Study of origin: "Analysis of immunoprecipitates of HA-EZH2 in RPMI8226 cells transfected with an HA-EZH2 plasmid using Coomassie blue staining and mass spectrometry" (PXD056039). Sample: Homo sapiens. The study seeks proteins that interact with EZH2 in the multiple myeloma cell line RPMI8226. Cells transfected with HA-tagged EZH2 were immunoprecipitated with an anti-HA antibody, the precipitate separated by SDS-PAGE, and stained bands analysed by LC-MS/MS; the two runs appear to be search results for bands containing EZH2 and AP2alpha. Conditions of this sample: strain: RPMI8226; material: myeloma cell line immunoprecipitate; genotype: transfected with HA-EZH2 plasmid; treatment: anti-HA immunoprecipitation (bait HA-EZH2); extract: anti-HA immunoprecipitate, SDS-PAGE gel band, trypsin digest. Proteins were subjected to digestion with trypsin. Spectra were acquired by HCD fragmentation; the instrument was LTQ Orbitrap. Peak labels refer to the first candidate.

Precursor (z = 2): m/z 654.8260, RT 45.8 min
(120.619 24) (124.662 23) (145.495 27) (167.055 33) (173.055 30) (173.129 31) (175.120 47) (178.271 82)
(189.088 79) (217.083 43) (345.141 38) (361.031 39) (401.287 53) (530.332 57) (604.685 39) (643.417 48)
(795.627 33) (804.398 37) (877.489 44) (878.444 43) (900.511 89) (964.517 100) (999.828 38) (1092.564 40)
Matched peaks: 175.12 y(1), 189.09 a(2), 217.08 b(2), 345.14 b(3), 401.29 y(3), 530.33 y(4), 643.42 y(5), 877.49 y(7), 964.52 y(8)
Shortlist: {"SEQSSM(ox)LELLR": "confident, 99%"}
Modifications: oxidation on M6
Formula: C53H93N15O21S
Theoretical neutral mass: 1307.6391 Da
Intensity explained: 46%
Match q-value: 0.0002
Observed mass: 1307.637 Da